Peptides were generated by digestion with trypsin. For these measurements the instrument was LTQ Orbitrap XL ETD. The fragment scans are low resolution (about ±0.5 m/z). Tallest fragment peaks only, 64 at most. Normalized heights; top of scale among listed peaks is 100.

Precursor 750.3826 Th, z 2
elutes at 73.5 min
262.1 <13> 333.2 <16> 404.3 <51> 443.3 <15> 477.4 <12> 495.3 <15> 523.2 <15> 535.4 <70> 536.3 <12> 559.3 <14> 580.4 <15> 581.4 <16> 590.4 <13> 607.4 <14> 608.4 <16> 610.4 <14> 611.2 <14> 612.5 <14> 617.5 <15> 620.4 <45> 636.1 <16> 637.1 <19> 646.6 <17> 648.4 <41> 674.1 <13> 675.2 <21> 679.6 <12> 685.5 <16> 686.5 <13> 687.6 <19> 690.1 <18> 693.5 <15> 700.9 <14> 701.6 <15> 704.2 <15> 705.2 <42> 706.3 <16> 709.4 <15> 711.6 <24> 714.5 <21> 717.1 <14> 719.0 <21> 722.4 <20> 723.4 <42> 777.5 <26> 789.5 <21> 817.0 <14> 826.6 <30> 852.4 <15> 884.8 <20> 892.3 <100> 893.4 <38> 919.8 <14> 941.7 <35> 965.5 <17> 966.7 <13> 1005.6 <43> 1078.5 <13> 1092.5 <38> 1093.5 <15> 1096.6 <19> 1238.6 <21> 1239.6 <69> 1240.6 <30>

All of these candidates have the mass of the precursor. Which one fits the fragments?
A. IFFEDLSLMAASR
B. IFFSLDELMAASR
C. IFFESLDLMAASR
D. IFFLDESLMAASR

Option: B; peptide: IFFSLDELMAASR. Matched b and y ions by option: 13 for A, 19 for B, 13 for C and 14 for D.

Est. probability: 0.99
Peak identities: 892.3 y8, 535.4 y5, 1239.6 y11, 404.3 y4, 620.4 y11^2, 1005.6 y9, 723.4 b6, 648.4 y6, 893.4 y8+i, 1092.5 y10, 1240.6 y11+i, 777.5 y7, 1238.6 b11, 1096.6 b9, 965.5 b8, 333.2 y3, 608.4 b5, 852.4 b7, 495.3 b4, 580.4 a5, 1093.5 y10+i, 590.4 b5-18, 1078.5 b9-18, 262.1 y2, 477.4 b4-18, 536.3 y5+i